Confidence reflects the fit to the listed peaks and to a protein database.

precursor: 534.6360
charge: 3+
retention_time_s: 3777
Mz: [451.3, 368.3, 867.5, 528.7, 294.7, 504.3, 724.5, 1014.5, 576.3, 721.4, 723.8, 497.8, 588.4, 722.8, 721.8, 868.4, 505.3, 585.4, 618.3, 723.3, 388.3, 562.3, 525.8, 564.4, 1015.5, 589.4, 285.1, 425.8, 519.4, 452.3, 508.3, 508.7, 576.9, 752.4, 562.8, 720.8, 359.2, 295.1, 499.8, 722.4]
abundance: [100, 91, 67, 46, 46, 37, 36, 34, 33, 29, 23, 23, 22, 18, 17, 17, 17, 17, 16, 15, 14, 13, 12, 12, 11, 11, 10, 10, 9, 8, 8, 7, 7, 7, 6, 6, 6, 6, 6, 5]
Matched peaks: 451.3: y1 +K(+304.21), 588.4: y2 +H, 294.7: y2(2+), 425.8: y4(2+) +DF, 752.4: b4, 867.5: b5 +D, 1014.5: b6 +F, 508.3: b6(2+), 576.3: b7(2+) +H, 504.3: a2, 528.7: p-H2O(3+), 452.3: y1 13C, 868.4: b5 13C, 1015.5: b6 13C
Peptide candidates:
1. (+304.21)-LNGYDFHK(+304.21)	99%
Calculated monoisotopic mass: 1600.8859 Da
Precursor mass error: +0.2 ppm
Bonds covered: 4 of 7
Protein match: Putative ABC transporter solute-binding protein (KY5_0887c, A0A291Q342)
Protein's organism: Streptomyces formicae

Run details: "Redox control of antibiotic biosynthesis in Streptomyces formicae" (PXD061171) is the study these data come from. Sample: Streptomyces formicae. The proteins underwent trypsin digestion. Data were collected with CID fragmentation on Orbitrap Eclipse. Expect fragment mass errors of up to 0.5 m/z.